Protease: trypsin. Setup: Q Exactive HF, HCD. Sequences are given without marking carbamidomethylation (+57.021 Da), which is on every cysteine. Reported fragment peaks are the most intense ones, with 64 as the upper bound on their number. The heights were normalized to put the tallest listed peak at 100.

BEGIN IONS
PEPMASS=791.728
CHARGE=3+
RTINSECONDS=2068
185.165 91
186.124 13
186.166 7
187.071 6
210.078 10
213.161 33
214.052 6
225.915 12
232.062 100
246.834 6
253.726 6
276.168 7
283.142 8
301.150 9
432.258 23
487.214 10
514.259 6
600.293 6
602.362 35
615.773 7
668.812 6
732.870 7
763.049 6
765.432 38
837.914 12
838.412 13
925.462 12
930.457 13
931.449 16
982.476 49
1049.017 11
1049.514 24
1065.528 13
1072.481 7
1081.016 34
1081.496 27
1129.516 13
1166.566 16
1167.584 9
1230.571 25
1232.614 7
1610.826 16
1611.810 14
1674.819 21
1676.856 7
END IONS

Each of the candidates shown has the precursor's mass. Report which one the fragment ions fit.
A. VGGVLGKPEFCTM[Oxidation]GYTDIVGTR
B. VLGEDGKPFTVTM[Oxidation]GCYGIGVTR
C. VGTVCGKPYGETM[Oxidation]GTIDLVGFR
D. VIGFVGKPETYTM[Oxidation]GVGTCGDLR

VLGEDGKPFTVTM[Oxidation]GCYGIGVTR, listed as B.

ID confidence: secure
Explained peaks:
a_2 185.165
int. GK 186.124
int. GE 187.071
b_2 213.161
y_2 276.168
int. DGK 301.150
y_4 432.258
b_5 514.259
y_6 602.362
y_11^2 615.773
y_7 765.432
y_15^2 837.914
y_15^2 isotope 838.412
y_8 925.462
y_17^2 930.457
y_9 982.476
y_20-CH4SO^2 1049.017
b_20^2 1049.514
y_10-CH4SO 1065.528
y_20-NH3^2 1072.481
y_20^2 1081.016
y_10 1129.516
y_11-CH4SO 1166.566
y_11 1230.571
y_15 1674.819